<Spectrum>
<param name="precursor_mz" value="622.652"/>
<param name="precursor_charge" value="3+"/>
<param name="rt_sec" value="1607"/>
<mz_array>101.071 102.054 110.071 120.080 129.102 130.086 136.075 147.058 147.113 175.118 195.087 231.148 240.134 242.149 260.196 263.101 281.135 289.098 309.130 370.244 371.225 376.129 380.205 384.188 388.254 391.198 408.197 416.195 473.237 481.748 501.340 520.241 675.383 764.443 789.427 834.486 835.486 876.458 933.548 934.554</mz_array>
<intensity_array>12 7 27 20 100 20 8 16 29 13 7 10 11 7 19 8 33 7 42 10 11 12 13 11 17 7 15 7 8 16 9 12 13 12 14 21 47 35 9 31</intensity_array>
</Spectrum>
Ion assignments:
| m/z | ion |
|---|---|
| 147.113 | y_1 +K |
| 260.196 | y_2 +L |
| 388.254 | y_3 +Q |
| 501.340 | y_4 +I |
| 675.383 | y_5 +C[Propionamide] |
| 789.427 | y_6 +N |
| 876.458 | y_7 +S |
| 391.198 | b_3 +KFD |
| 520.241 | b_4 +E |
| 129.102 | y_1-H2O |
| 130.086 | y_1-NH3 |
| 370.244 | y_3-H2O |
| 371.225 | y_3-NH3 |
| 376.129 | internal-SNC[Propionamide] |
| 416.195 | internal-C[Propionamide]IQ |
| 101.071 | imm Q |
| 102.054 | imm E |
| 120.080 | imm F |
Top hit: KFDEKENVSNC[Propionamide]IQLK
Match probability: 0.90
Molecular formula: C80H132N22O27S
Backbone bonds with an ion: 9 of 14
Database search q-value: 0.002
Protein's organism: Homo sapiens

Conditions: Sample organism: Homo sapiens. The digest was prepared with trypsin. The peptide ions were fragmented by HCD; the mass spectrometer was LTQ Orbitrap Velos.